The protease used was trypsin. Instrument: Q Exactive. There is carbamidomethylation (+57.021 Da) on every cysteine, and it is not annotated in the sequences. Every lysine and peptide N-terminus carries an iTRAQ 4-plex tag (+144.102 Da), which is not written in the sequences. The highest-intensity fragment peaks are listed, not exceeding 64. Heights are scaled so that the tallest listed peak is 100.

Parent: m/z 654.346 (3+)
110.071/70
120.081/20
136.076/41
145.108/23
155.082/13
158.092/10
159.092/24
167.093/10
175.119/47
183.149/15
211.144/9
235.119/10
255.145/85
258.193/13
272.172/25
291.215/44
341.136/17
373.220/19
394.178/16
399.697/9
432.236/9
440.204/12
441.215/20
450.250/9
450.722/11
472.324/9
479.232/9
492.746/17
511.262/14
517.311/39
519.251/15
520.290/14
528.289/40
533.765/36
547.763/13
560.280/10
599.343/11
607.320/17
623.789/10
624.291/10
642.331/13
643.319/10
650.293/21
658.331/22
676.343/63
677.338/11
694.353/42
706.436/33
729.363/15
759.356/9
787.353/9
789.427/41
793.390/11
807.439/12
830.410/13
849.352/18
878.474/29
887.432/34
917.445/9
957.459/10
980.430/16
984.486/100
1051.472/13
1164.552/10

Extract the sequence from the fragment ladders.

Precursor record: m/z 654.346 | charge 3+ | neutral mass 1960.016 Da.

For the y series, read from the C-terminus and start from water plus a proton (19.018):
y1 175.119: +156.101 = R
y 528.289: +353.170 = a stretch of undetermined residues
y 642.331: +114.042 = N
y 729.363: +87.032 = S
y 830.410: +101.047 = T
y 887.432: +57.022 = G
y 984.486: +97.054 = P
Mass difference, last y ion to MH+: 976.54 = a stretch of undetermined residues

b ladder as read from the N-terminus, with a proton (1.007) as the base:
b1 258.193: +257.186 = L/I with the terminal +144.10
b2 373.220: +115.027 = D
b3 520.290: +147.070 = F
b4 607.320: +87.030 = S
b5 694.353: +87.033 = S
b6 807.439: +113.086 = L/I
b7 878.474: +71.035 = A

Across the two ladders, b 878.474 to the complement of y 984.486: 99.07 = V

The steps fix LDFSSLAVPGTSN[gap 353.170]R, where a mass stands for residues that they leave open. L stands for leucine or isoleucine, which have the same mass.

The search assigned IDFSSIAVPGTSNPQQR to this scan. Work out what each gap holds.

353.170 Da is PQQ, whose residues add up to 353.170.
The peptide's calculated mass is 1960.014 Da.

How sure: 99%
Interpreted peaks:
120.081  imm. F
145.108  cleaved tag
155.082  internal-PG
158.092  y1-NH3
175.119  y1
258.193  b1
373.220  b2
492.746  y9^2
511.262  y4-NH3
520.290  b3
528.289  y4
533.765  y10-NH3^2
607.320  b4
642.331  y5
676.343  b5-H2O
694.353  b5
729.363  y6
789.427  b6-H2O
807.439  b6
830.410  y7
878.474  b7
887.432  y8
984.486  y9